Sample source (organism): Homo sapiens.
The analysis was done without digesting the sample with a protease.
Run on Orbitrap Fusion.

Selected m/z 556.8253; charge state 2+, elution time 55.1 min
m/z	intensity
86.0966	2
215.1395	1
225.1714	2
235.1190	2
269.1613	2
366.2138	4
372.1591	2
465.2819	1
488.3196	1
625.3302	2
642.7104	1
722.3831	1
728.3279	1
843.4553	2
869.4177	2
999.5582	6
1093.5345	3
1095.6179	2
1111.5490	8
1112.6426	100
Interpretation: RLPEELRSL (fairly high)
Molecular formula: C48H85N15O15; Calculated mass: 1111.6350 Da; Precursor mass error: +1.0 ppm; Matched intensity: 74%; Bond coverage: 2 of 8; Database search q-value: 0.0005; Organism: Homo sapiens; Precursor neutral mass: 1111.636 Da
Assignments: {"86.0966": "immonium L/I", "488.3196": "y4", "625.3302": "b5", "843.4553": "y7", "1112.6426": "precursor"}
Likely also present: ELM(+15.99)EQVPHI/2 at m/z 556.28, with y2 269.1613, y3 366.2138, y4 465.2819, y6 722.3831, y7 869.4177